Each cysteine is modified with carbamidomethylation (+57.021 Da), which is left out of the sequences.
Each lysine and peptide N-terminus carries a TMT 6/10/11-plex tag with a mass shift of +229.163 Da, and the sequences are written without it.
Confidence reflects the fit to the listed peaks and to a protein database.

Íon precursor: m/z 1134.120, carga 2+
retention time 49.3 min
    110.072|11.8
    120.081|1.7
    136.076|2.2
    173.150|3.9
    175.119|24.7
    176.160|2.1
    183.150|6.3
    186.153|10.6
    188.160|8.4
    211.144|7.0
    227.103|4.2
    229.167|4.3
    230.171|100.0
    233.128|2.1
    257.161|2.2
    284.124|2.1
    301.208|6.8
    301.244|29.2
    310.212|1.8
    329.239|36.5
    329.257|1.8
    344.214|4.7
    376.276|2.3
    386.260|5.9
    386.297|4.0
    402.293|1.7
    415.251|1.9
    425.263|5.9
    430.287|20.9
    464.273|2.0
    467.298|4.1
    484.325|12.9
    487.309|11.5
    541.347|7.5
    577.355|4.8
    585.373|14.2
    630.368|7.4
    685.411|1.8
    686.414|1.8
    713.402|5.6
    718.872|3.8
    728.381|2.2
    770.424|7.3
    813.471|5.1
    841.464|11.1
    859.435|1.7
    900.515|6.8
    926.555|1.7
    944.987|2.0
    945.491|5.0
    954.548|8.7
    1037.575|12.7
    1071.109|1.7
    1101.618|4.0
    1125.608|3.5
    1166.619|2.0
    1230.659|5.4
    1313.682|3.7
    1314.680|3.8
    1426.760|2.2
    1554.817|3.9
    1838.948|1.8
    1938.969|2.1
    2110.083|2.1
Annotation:
110.072 imm H
120.081 imm F
175.119 y1
183.150 int(PL-CO)
211.144 int(PL)
227.103 int(PE)
230.171 intact tag
257.161 y2-NH3
284.124 int(GPE)
301.244 a1
310.212 int(PLV)
329.239 b1
402.293 a2
430.287 b2
467.298 y4-NH3
484.325 y4
487.309 b3
585.373 y5
685.411 a5
713.402 b5
718.872 b12-H2O++
770.424 b6
813.471 a7
841.464 b7
900.515 y8
926.555 a8
954.548 b8
1037.575 y9
1101.618 b9
1125.608 precursor-NH3++
1166.619 y10
1230.659 b10
1313.682 y11
1314.680 y11 M+1
1426.760 y12
1554.817 y14
Candidate: VTGPEGALFEHSVETPLVR
Est. probability: 99%
Intensity explained: 78%
Backbone bonds with an ion: 13 of 18
Source protein: Gamma-sarcoglycan (Sgcg, P82348)
Organism: Mus musculus
Precursor neutral mass: 2266.225 Da
Order not shown by the fragments: P4-E5, S12-E14, P16-V18

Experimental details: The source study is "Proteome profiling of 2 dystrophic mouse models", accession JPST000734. Sampled organism(s): Mus musculus. Sample conditions: strain: C57BL/6 background; material: tibialis anterior muscle; health: mixed: healthy and Duchenne muscular dystrophy models; time: 16 weeks of age; multiplexed genotypes: wild type, mdx, mdx52 (3 mice each); fraction: IEF fraction 63. Proteins were subjected to digestion with trypsin. Instrument: Q Exactive; fragmentation: HCD.